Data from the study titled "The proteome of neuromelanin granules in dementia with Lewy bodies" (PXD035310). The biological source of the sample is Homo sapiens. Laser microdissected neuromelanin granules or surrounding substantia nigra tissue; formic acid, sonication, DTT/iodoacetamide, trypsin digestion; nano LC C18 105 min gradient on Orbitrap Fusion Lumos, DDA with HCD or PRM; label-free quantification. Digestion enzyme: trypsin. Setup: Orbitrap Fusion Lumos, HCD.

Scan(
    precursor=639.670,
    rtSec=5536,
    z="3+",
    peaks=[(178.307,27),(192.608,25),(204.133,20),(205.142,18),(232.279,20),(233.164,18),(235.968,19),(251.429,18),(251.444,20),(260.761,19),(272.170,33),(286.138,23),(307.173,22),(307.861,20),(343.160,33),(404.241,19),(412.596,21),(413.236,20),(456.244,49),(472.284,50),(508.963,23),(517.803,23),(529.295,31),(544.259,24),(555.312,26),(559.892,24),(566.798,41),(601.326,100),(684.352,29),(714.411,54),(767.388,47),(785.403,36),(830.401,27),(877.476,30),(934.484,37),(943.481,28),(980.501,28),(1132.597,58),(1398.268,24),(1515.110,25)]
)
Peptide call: [Carbamidomethyl]-LDGLVETPTGYIESLPR (medium, 70%)
Observed mass: 1915.988 Da
Labelled peaks:
ion	m/z
y2	272.170
y4	472.284
y5	601.326
y6	714.411
y7	877.476
y8	934.484
y10	1132.597
y10^2	566.798
b2	286.138
b3	343.160
b4	456.244
b5	555.312
b6	684.352
b7	785.403
b7-H2O	767.388